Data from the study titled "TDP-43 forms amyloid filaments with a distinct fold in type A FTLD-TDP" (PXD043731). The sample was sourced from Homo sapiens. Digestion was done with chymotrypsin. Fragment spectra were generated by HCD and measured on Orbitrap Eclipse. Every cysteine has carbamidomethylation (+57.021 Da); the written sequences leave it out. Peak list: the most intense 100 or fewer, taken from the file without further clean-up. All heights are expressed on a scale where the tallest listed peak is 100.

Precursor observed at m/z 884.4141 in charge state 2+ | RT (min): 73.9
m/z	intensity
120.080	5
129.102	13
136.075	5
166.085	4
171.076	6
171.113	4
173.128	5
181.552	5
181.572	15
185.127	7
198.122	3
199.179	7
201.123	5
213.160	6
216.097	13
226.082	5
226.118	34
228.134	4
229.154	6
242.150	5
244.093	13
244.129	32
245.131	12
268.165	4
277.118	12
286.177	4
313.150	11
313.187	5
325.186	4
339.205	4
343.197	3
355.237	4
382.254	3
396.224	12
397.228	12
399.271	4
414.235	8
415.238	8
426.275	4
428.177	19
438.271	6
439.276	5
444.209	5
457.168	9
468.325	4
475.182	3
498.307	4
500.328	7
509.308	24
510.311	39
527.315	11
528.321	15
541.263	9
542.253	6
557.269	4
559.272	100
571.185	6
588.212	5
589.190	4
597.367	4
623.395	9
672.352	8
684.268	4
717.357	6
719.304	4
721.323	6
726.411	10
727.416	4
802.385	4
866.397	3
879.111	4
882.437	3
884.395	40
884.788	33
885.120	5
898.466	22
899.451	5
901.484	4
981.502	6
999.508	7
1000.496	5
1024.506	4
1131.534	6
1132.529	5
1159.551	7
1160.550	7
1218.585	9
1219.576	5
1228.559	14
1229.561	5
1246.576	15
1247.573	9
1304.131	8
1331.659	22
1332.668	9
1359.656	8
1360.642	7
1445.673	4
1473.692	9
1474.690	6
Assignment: ILDRVEGDTCSLNEF, probability 99%
PTMs: only the fixed ones | Molecular formula: C74H118N20O28S | Calculated mass: 1766.8145 Da | Mass error: -0.5 ppm | Intensity explained: 20% | Bond coverage: 10 of 14 | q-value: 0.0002 | From protein: Sarcoplasmic/endoplasmic reticulum calcium ATPase 2 (ATP2A2, P16615)
Assigned peaks: 898.466 b_8+, 1331.659 a_12+, 1246.576 b_11+, 1228.559 b_11-H2O+, 277.118 y_2-H2O+, 726.411 b_6+, 1247.573 b_11+ M+1, 1473.692 b_13+, 1332.668 a_12+ M+1, 1359.656 b_12+, 199.179 a_2+, 1159.551 b_10+, 999.508 b_9+, 1160.550 b_10+ M+1, 981.502 b_9-H2O+, 1474.690 b_13+ M+1, 1229.561 b_11-H2O+ M+1, 120.080 immonium F, 166.085 y_1+, 498.307 b_4+, 597.367 b_5+, 727.416 b_6+ M+1